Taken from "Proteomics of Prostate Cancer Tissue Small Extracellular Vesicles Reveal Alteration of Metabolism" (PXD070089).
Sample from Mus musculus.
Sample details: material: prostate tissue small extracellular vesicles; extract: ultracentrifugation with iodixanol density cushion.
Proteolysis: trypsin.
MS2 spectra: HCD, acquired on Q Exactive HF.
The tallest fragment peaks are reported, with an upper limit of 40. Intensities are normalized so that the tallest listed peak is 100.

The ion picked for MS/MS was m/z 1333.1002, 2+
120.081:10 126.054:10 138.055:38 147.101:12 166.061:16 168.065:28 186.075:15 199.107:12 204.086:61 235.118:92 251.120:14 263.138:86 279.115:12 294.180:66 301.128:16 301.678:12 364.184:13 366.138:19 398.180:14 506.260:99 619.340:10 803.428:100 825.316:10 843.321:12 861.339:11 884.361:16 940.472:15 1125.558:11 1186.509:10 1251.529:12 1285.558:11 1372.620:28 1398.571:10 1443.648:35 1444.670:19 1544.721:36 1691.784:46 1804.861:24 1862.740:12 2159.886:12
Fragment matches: 294.180 [y2], 506.260 [y4], 619.340 [y5], 803.428 [y7], 940.472 [y8], 1125.558 [y10], 1372.620 [y12], 1443.648 [y13], 1544.721 [y14], 1691.784 [y15], 1804.861 [y16], 279.115 [b2], 861.339 [b7], 1862.740 [b16], 1186.509 [b21^2], 843.321 [b7-18], 1251.529 [b22-17^2], 251.120 [a2], 235.118 [int. HP], 120.081 [Imm-F]
Suggested sequence: FMGTC(cam)TYLFTASC(cam)GQHPSLPDFK
Assignment confidence: 99%
Lower-ranked matches: -
PTMs: carbamidomethylation on C5 and carbamidomethylation on C13 | Elemental formula: C119H173N29O35S3 | Error: +1.8 ppm | Cleavages seen: 12 of 22 | Protein's organism: Mus musculus | Precursor neutral mass: 2664.186 Da | Peptide ends: one end was not made by the enzyme | Residues the ladder does not order: F1-M2, G3-Y7, S12-C13, G14-Q15, P17-S18, P20-D21, F22-K23